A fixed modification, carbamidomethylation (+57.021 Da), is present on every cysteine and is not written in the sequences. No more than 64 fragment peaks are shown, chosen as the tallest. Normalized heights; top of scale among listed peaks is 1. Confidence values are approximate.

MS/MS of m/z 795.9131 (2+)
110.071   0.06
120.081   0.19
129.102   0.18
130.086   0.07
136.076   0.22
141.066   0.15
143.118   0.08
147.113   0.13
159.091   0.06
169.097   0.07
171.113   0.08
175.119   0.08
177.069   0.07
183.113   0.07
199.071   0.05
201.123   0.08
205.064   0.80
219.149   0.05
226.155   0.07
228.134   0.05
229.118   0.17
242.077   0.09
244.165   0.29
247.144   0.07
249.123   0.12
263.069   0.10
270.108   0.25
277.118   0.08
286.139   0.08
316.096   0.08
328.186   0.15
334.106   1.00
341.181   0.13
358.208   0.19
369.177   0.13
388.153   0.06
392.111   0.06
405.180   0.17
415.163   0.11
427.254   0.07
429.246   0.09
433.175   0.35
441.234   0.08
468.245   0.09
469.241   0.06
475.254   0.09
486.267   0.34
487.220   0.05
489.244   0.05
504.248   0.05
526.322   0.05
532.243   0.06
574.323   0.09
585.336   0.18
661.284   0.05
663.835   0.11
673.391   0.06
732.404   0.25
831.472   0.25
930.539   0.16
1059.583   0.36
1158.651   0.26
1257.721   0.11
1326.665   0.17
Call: M[Oxidation]GEVVEVVFVGANPK
Probability correct: 99%
Lower-ranked matches: none found
PTMs: oxidation on M1 | Monoisotopic mass: 1589.8123 Da | Intensity explained: 79% | Bond coverage: 13 of 14 | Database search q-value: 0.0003 | Order taken from the database: M1-G2
Explained peaks:
y1	147.11
y2	244.17
y3	358.21
y4	429.25
y5	486.27
y6	585.34
y7	732.40
y8	831.47
y9	930.54
y10	1059.58
y11	1158.65
y12	1257.72
b2	205.06
b3	334.11
b4	433.18
b5	532.24
b6	661.28
y1-18	129.10
y1-17	130.09
y2-18	226.16
y3-17	341.18
y5-17	469.24
b2-64	141.07
b3-64	270.11
b3-18	316.10
b4-64	369.18
b4-18	415.16
b5-64	468.25
a2	177.07
a4	405.18
a5	504.25
int(EV-28)	201.12
int(VF-28)	219.15
int(VGA)	228.13
int(EV)	229.12
int(VF)	247.14
int(GEV)	286.14
int(EVV)	328.19
int(VVEV)	427.25
int(EVVF)	475.25
F immonium	120.08

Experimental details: For digestion, trypsin was used. Recorded with HCD fragmentation (instrument: Q Exactive).